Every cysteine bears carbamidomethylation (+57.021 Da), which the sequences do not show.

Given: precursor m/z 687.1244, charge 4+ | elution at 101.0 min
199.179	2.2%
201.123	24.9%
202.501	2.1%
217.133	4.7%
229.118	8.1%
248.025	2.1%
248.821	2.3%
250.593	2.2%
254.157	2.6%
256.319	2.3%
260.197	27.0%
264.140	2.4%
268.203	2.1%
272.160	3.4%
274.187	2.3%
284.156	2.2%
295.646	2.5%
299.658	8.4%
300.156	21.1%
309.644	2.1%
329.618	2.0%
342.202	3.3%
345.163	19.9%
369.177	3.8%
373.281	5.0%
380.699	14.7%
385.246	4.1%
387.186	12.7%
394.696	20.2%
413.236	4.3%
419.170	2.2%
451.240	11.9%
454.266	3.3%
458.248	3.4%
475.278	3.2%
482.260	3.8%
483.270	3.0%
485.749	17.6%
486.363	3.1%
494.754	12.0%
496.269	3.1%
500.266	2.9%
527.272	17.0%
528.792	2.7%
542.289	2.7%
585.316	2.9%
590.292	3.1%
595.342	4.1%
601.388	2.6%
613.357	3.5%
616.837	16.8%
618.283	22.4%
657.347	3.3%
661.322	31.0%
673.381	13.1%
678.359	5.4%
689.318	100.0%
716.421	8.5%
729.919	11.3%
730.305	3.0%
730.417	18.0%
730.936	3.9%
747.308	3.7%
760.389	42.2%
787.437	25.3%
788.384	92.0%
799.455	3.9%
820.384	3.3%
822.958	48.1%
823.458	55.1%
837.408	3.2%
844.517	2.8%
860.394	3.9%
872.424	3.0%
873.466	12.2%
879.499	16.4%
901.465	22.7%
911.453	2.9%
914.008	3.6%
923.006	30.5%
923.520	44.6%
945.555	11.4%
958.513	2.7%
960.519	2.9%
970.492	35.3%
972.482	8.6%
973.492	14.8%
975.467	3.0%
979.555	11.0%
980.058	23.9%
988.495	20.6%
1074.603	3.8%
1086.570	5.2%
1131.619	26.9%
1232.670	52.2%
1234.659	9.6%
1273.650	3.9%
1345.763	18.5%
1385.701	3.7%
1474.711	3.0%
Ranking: {"RPFGCAVLSIADLLTGETKDDLILK": "99%"}
Calculated mass: 2744.4783 Da
Precursor mass error: -3.6 ppm
Matched intensity: 79%
Bond coverage: 21 of 24
Protein: Dedicator of cytokinesis protein 4 (DOCK4, Q8N1I0)
Protein positions: 299-323
Species: Homo sapiens
Peak assignments: 201.123 int LS, 229.118 int DL, 254.157 b2, 260.197 y2, 272.160 int SIA, 300.156 int IAD, 309.644 b5 2+, 342.202 int DLL, 345.163 b6 2+, 373.281 y3, 385.246 int LSIA, 387.186 int SIAD, 394.696 b7 2+, 413.236 int IADL, 451.240 b8 2+, 458.248 b4, 485.749 b9-H2O 2+, 486.363 y4, 494.754 b9 2+, 528.792 y9-H2O 2+, 542.289 b10-H2O 2+, 601.388 y5, 616.837 y11 2+, 618.283 b5, 661.322 a6, 673.381 y12 2+, 689.318 b6, 716.421 y6, 729.919 y13 2+, 730.417 y13 2+ M+1, 760.389 a7, 787.437 y14 2+, 788.384 b7, 822.958 y15 2+, 823.458 y15 2+ M+1, 844.517 y7, 879.499 y16 2+, 901.465 b8, 914.008 y17-H2O 2+, 923.006 y17 2+, 945.555 y8, 970.492 b9-H2O, 979.555 y18 2+, 980.058 y18 2+ M+1, 988.495 b9, 1074.603 y9, 1131.619 y10, 1232.670 y11, 1234.659 b23-H2O 2+, 1345.763 y12

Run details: This sample is of Homo sapiens origin. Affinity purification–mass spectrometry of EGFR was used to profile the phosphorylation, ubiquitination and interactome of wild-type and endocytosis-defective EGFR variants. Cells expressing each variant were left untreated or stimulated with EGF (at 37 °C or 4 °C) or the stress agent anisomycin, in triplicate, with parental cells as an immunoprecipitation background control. Conditions of this sample: material: cells; genotype: EGFR S1039A; extract: EGFR immunoprecipitate; method: AP-MS, Q Exactive. Digestion enzyme: trypsin. Fragmentation technique: HCD.